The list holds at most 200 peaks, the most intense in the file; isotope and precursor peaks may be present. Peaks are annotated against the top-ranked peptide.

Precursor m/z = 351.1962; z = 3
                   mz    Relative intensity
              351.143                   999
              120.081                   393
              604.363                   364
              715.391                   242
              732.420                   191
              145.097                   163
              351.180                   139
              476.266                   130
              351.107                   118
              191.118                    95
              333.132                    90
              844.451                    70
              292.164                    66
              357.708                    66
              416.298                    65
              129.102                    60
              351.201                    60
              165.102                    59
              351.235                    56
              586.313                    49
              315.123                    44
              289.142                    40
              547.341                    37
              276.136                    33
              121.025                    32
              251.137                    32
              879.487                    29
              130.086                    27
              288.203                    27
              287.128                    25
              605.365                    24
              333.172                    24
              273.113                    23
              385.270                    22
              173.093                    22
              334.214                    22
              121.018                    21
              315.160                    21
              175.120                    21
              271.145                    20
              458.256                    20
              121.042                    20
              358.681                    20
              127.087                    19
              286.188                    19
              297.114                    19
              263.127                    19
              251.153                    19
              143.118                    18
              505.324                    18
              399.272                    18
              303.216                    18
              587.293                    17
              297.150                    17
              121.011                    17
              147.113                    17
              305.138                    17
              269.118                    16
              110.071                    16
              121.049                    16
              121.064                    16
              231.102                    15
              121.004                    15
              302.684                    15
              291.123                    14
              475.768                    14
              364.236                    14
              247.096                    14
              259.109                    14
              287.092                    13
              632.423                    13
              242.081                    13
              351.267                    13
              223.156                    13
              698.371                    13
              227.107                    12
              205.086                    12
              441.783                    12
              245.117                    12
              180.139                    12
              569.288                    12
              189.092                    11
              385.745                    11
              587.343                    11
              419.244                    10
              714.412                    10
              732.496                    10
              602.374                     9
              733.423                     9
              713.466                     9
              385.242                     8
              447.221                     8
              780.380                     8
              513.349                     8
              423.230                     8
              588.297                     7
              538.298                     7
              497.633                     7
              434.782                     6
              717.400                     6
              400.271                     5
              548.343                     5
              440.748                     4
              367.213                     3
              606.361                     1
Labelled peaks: 120.081 imm F; 129.102 y_1-H2O; 130.086 y_1-NH3; 145.097 a_2; 147.113 y_1; 173.093 b_2; 276.136 internal-FQ; 286.188 y_2-NH3; 292.164 a_3; 302.684 y_5^2; 303.216 y_2; 399.272 y_3-NH3; 416.298 y_3; 458.256 internal-GMLR; 475.768 y_8^2; 547.341 y_4; 548.343 y_4 iso1; 604.363 y_5; 605.365 y_5 iso1; 715.391 y_6-NH3; 732.420 y_6; 733.423 y_6 iso1; 879.487 y_7
Top hit: TAFQGMLRK
ID confidence: 99%
Lower-ranked matches: nothing close
Mods: none
Formula: C46H78N14O12S
Bond coverage: 8 of 8
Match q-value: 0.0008
Taxon: Homo sapiens
Observed mass: 1050.567 Da

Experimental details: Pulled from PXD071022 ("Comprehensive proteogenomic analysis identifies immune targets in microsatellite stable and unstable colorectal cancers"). Organism of origin: Homo sapiens. Sample conditions: material: primary tumor tissue (colon); clinical group: colorectal adenocarcinoma; extract: HLA class I peptides (W6/32 immunoprecipitation). Protease treatment was omitted before the peptides were measured. Instrument of acquisition: Orbitrap Ascend.